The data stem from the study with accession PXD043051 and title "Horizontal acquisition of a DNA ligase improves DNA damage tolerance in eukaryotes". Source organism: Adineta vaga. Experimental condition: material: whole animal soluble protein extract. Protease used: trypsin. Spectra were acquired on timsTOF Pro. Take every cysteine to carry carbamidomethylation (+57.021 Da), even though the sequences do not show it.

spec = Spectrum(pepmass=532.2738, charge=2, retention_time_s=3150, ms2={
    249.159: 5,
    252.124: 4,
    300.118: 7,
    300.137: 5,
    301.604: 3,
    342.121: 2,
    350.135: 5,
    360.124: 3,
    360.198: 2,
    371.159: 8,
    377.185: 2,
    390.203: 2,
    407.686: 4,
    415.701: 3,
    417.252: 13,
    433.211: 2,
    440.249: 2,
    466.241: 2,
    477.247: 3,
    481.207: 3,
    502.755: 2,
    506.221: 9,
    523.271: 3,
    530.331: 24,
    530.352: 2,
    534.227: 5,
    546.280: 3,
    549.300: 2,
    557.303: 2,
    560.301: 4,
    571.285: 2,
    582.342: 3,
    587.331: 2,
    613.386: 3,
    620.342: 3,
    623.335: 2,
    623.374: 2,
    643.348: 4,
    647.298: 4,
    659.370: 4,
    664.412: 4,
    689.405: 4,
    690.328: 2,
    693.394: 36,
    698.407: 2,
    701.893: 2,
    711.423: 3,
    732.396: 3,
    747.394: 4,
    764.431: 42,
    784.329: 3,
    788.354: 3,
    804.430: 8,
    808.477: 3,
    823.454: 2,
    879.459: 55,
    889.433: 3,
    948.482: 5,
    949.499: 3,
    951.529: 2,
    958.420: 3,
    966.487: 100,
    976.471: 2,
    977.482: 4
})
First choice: PSDAYLLER, probability 99%
Modified residues: none | Elemental formula: C47H74N12O16 | Monoisotopic mass: 1062.5346 Da | Mass error: -1.4 ppm | Bond coverage: 7 of 8 | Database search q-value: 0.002 | Cleavage: one end was not made by the enzyme | Stretches of unproven order: L7-E8
Fragment assignments: y_8 966.487, y_7 879.459, y_6 764.431, y_5 693.394, y_4 530.331, y_3 417.252, b_4 371.159, b_3 300.118, b_5 534.227, internal DAY 350.135, y_8-H2O 948.482, b_6 647.298, y_6-NH3 747.394, parent-H2O^2+ 523.271, b_8 889.433